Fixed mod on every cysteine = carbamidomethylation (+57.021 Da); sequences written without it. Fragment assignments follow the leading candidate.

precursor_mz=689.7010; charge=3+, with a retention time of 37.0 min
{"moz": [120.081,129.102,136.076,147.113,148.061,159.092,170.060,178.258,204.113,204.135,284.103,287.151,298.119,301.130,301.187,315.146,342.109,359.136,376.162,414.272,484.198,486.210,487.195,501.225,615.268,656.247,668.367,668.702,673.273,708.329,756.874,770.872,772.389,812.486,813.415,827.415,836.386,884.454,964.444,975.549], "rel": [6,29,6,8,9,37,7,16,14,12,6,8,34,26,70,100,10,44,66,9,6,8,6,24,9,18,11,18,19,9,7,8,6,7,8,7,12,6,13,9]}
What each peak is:
301.187	y3
159.092	W immonium
129.102	y1-H2O
668.702	precursor-CH4SO+++ isotope
964.444	b7
836.386	b6
204.135	y2
668.367	precursor-CH4SO+++
975.549	y9
708.329	b5
414.272	y4
147.113	y1
770.872	b12++
827.415	b13++
812.486	y8
136.076	Y immonium
120.081	F immonium
772.389	b6-CH4SO
Hits:
1) AM(+15.99)RWFQQKYDGIILPGK 95%
Modifications: oxidation on M2; Chemical formula: C96H147N25O24S; Precursor error: +1.9 ppm; Share of listed intensity explained: 38%; Backbone bonds with an ion: 10 of 16; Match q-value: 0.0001; Organism: Homo sapiens; Observed mass: 2066.081 Da

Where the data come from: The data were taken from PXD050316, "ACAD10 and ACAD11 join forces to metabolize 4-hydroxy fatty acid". Sample origin: Homo sapiens. HA/SBP-tagged ACAD10 affinity-purified from HepG2 lysate with anti-HA or streptavidin beads; S-Trap digestion with trypsin/LysC; nano-LC reversed-phase C18 gradient; Orbitrap Fusion Lumos DDA with HCD, Orbitrap MS1/MS2; Proteome Discoverer Sequest search. Sample conditions: material: cell lysate affinity pull-down; extract: anti-HA pull-down. Data were collected with HCD fragmentation on Orbitrap Fusion Lumos.